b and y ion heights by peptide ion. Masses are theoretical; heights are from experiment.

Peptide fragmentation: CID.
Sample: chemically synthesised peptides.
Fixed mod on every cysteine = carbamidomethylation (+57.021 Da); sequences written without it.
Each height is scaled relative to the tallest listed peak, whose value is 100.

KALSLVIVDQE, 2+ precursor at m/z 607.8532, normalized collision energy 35
276.119	9	y2
313.223	6	b3
391.146	50	y3
400.255	3	b4
412.784	4	b8^2
470.297	5	b9^2
490.214	49	y4
513.340	20	b5
534.327	16	b10^2
612.408	10	b6
702.367	16	y6
725.492	85	b7
815.451	4	y7
824.560	100	b8
902.483	6	y8
939.587	21	b9
1015.567	1	y9
1067.646	16	b10

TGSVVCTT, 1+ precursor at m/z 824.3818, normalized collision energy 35
345.177	26	b4
381.144	76	y3
444.245	100	b5
480.212	50	y4
579.281	12	y5
604.276	56	b6
666.313	12	y6
705.324	78	b7
723.334	3	y7

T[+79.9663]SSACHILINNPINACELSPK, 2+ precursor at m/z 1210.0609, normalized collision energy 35
427.122	1	b4
444.282	6	y4
573.324	9	y5
589.257	2	b10^2
646.279	1	b11^2
724.212	5	b6
733.355	24	y6
735.375	2	y13^2
751.347	1	b13^2
804.392	20	y7
808.369	2	b14^2
837.296	12	b7
916.988	46	y16^2
918.435	36	y8
923.902	16	b16^2
950.380	13	b8
988.424	6	b17^2
997.003	9	y17^2
1031.519	12	y9
1032.522	35	y18^2
1044.966	1	b18^2
1063.464	18	b9
1076.038	20	y19^2
1088.482	6	b19^2
1119.554	63	y20^2
1128.572	80	y10
1137.008	8	b20^2
1177.507	13	b10
1242.615	39	y11
1291.550	10	b11
1356.658	100	y12
1388.603	2	b12
1469.742	56	y13
1501.687	7	b13
1582.826	73	y14
1615.730	2	b14
1686.767	4	b15
1695.910	22	y15
1832.969	5	y16
1846.798	1	b16
1975.840	2	b17
1992.999	8	y17

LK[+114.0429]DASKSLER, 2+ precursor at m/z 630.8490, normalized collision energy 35
304.162	4	y2
356.229	14	b2
417.246	8	y3
453.238	6	y8^2
471.256	19	b3
504.278	30	y4
542.293	6	b4
543.793	3	b9^2
574.307	61	y9^2
719.405	20	y6
757.420	6	b6
790.442	42	y7
844.452	2	b7
905.469	100	y8
957.536	1	b8
1086.579	14	b9
1147.607	1	y9

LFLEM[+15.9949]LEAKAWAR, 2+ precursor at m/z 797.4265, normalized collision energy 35
246.156	6	y2
261.160	17	b2
351.706	2	y6^2
374.244	9	b3
416.227	1	y7^2
432.235	33	y3
472.769	4	y8^2
503.286	100	b4
546.294	18	b9^2
610.808	31	y10^2
631.367	49	y5
650.322	10	b5
667.350	61	y11^2
674.852	2	b11^2
702.405	92	y6
710.371	4	b12^2
740.884	30	y12^2
763.406	13	b6
831.447	77	y7
892.448	15	b7
944.531	59	y8
963.486	20	b8
1091.567	48	y9
1162.618	20	b10
1220.609	28	y10
1333.693	14	y11
1348.697	10	b11
1419.734	9	b12